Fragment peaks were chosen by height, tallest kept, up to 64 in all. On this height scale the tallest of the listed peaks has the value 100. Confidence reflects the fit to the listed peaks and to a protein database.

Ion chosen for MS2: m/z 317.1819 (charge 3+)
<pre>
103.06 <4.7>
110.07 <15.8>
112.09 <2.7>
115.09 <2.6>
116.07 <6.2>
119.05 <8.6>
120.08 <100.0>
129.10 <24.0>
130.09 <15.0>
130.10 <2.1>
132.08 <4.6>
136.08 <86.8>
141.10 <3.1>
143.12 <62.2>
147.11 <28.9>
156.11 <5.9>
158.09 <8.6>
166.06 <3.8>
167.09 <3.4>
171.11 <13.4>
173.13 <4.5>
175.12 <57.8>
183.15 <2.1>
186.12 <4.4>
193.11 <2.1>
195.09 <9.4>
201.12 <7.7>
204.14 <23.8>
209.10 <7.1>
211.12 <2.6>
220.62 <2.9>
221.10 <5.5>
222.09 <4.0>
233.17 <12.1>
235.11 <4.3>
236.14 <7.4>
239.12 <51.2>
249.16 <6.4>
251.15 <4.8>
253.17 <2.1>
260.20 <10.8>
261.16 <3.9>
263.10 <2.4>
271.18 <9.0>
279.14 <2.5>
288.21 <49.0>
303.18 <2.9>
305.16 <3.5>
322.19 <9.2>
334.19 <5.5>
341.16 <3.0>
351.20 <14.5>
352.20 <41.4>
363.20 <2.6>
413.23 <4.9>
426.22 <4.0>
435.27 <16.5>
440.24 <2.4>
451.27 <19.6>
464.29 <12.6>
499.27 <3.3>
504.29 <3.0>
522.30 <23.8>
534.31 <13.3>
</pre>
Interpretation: THLFYIR (0.99)
PTMs: none | Precursor error: +6.0 ppm | Source protein: Golgi to ER traffic protein 1 (GET1, Q5ACW6) | Protein positions: 133-139 | Species: Candida albicans | Residues the ladder does not order: T1-H2
Identified fragments: 175.12 y1; 288.21 y2; 451.27 y3; 239.12 b2; 352.20 b3; 499.27 b4; 158.09 y1-NH3; 271.18 y2-NH3; 221.10 b2-H2O; 334.19 b3-H2O; 211.12 a2; 233.17 int. LF-CO; 251.15 int. HL; 261.16 int. LF; 110.07 imm. H; 112.09 imm. R-NH3; 120.08 imm. F; 136.08 imm. Y

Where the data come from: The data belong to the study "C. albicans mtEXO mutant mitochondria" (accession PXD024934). The sample analysed here came from Candida albicans. The study examines how loss of the main mitochondrial RNA-degrading complex (mtEXO) changes the mitochondrial proteome of Candida albicans. Proteins from mitochondria isolated from mutant and control strains were compared by LC-MS/MS. The sample: material: isolated mitochondria; extract: FASP trypsin digest. The proteins had been digested by trypsin. Which instrument and fragmentation? LTQ Orbitrap Elite and HCD.